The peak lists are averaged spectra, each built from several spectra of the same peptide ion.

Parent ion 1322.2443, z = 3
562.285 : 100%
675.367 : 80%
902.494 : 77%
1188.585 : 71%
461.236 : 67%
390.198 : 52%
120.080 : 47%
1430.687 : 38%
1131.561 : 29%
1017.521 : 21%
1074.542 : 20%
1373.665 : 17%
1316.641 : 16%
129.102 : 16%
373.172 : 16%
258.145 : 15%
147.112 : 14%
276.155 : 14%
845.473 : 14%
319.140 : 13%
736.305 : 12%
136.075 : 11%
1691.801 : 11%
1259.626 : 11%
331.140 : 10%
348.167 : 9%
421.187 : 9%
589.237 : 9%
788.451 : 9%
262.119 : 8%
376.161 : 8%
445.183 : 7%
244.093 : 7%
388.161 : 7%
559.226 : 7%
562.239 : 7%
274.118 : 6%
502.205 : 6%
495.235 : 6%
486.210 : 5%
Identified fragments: y1 147.11, y2 276.16, y3 390.20, y4 461.24, y5 562.29, y6 675.37, y7 788.45, y8 845.47, y9 902.49, y10 1017.52, y11 1074.54, y12 1131.56, y13 1188.59, y14 1259.63, y15 1316.64, y16 1373.67, y17 1430.69, y20 1691.80, y1-H2O 129.10, y2-H2O 258.15, y3-NH3 373.17, b8-H2O 589.24, b9-H2O 736.31, NE internal 244.09, GGF internal 262.12, GGFG internal 319.14, immonium F 120.08, immonium Y 136.08
Rank 1: SSGGFGGGFGGGSGGGFGGGYGSGFGGFGGFGGGAGGGDGGILTANEK - 90%
Modifications: none; Elemental formula: C172H238N50O60; Theoretical neutral mass: 3963.7109 Da; Cleavages seen: 18 of 47; Residues whose order the peaks leave open: S1-F28, G29-F31

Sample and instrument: The sample derives from Homo sapiens. Frag. method: HCD.